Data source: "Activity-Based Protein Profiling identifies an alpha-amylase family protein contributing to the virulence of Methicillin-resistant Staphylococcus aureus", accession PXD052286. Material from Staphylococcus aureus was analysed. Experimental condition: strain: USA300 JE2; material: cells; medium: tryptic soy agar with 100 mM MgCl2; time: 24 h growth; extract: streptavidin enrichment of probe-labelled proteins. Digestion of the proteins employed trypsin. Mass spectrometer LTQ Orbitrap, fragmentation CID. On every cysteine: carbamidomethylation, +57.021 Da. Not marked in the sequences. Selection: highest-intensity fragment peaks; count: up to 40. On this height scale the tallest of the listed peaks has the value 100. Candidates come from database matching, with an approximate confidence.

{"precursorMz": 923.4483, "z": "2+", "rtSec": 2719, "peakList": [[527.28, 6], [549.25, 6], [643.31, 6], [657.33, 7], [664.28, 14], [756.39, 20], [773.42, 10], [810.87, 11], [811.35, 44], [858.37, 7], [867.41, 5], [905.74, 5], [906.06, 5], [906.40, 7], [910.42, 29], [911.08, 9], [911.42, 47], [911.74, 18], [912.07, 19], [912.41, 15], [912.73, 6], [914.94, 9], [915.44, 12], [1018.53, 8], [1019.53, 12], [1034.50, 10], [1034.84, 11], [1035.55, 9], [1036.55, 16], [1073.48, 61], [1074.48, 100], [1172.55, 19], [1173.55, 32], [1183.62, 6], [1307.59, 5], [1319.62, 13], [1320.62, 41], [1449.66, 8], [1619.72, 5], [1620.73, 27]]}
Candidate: IIGNEFVYVFDDEASK
Confidence: near certain
Intensity explained: 39% | Backbone bonds with an ion: 8 of 15 | Protein's organism: Staphylococcus aureus | Measured neutral mass: 1844.882 Da
What each peak is:
- 527.28: b5
- 549.25: y5
- 657.33: b6-NH3
- 664.28: y6
- 756.39: b7-NH3
- 773.42: b7
- 811.35: y7
- 910.42: y8
- 914.94: parent-NH3^2
- 915.44: parent-NH3^2 isotope
- 1018.53: b9-NH3
- 1035.55: b9
- 1073.48: y9
- 1172.55: y10
- 1319.62: y11
- 1619.72: y14